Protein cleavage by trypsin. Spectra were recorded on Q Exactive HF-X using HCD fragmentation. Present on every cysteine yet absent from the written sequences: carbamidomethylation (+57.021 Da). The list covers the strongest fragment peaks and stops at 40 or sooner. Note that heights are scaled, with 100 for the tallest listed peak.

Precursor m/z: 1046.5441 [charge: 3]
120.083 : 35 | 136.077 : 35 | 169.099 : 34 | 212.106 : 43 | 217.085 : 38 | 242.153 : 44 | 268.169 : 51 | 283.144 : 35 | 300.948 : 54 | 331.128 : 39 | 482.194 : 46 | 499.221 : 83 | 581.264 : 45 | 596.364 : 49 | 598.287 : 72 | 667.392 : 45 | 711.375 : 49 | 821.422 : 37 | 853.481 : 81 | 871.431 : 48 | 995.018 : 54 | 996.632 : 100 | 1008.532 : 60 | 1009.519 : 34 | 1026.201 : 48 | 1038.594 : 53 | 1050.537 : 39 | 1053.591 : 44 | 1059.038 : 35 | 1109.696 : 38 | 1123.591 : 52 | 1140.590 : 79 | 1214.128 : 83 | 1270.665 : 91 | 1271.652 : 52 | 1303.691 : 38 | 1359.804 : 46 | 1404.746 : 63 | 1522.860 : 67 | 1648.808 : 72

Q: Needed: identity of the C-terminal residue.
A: It is lysine (K).

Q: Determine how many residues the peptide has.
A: Residue count: 28.

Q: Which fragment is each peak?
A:
immonium F 120.083
immonium Y 136.077
int. PA 169.099
int. NP 212.106
b2 217.085
int. QL 242.153
int. PAV 268.169
int. NPA 283.144
b3 331.128
b5-NH3 482.194
b5 499.221
b6-NH3 581.264
y5 596.364
b6 598.287
y6 667.392
b7 711.375
y7 853.481
y18^2 995.018
y19-NH3^2 1050.537
y9 1053.591
y19^2 1059.038
y20^2 1140.590
y21^2 1214.128
y22^2 1270.665
y11 1303.691
y12 1404.746
y14 1648.808

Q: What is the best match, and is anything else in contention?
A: TDNPAVLFYQGALVDETSYSIWAHQLAK (very strong, 99%)

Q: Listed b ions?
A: b2, b3, b5, b6 and b7.

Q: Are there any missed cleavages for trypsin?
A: None were missed.

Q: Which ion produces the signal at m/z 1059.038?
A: Ion: y19^2. m/z: 1059.038. Corresponds to the last 19 residues (QGALVDETSYSIWAHQLAK), charge 2+.